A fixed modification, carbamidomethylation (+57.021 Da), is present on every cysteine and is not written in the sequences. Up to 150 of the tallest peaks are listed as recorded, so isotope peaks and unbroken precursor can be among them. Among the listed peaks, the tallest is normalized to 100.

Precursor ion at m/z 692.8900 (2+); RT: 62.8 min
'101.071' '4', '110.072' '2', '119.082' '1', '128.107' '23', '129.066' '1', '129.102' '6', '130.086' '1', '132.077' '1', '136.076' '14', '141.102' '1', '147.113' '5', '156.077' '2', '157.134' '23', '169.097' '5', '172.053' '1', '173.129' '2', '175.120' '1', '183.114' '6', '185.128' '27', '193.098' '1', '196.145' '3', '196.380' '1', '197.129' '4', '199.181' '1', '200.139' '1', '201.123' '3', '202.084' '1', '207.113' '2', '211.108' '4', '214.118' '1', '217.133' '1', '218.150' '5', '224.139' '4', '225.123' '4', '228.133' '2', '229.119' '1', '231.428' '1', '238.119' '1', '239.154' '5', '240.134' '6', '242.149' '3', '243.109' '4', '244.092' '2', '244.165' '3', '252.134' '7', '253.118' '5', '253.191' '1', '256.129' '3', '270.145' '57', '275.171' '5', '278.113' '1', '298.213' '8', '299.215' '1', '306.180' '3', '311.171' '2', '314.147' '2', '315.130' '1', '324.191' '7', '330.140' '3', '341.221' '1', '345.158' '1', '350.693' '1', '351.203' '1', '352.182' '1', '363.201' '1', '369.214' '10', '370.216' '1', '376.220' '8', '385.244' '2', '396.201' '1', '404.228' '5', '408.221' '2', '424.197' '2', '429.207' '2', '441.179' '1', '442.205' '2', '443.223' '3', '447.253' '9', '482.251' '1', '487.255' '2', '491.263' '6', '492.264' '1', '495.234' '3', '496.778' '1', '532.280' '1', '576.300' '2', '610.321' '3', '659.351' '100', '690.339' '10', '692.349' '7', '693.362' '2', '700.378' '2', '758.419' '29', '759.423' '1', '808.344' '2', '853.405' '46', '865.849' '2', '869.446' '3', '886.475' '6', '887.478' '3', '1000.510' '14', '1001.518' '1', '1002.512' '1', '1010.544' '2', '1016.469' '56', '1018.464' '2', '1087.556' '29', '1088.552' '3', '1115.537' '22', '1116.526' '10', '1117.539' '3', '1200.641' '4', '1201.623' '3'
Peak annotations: 659.351: y6+, 758.419: y7+, 1087.556: y10+, 185.128: b2+, 157.134: a2+, 1000.510: y9+, 298.213: b3+, 886.475: y8+, 129.102: y1-H2O+, 491.263: y4+, 218.150: y2+, 147.113: y1+, 404.228: y3+, 1200.641: y11+, 101.071: Imm-Q, 201.123: y2-NH3+, 330.140: int(SNQ), 610.321: b6-NH3+, 256.129: int(PAS), 869.446: y8-NH3+, 443.223: int(LSNQ), 887.478: y8+ M+1, 1088.552: y10+ M+1, 385.244: b4+, 429.207: int(SNQV), 442.205: int(PASW), 492.264: y4+ M+1, 238.119: int(PAS-H2O), 130.086: y1-NH3+, 200.139: y2-H2O+, 345.158: int(ASW), 299.215: b3+ M+1, 1001.518: y9+ M+1, 759.423: y7+ M+1
Ranked matches:
#1 ALLSNQVPASWAK - 0.90
PTMs: none
Formula: C63H101N17O18
Theoretical neutral mass: 1383.7510 Da
Error: +10.4 ppm
Intensity explained: 42%
Backbone bonds with an ion: 10 of 12
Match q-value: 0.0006
Protein's organism: Drosophila melanogaster

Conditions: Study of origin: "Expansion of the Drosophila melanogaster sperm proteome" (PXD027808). The sample originates from Drosophila melanogaster. Sample conditions: strain: w1118; material: sperm from seminal vesicles; time: 7 days old; medium: cornmeal medium. Digestion protease: trypsin. Mass spectrometer: Q Exactive.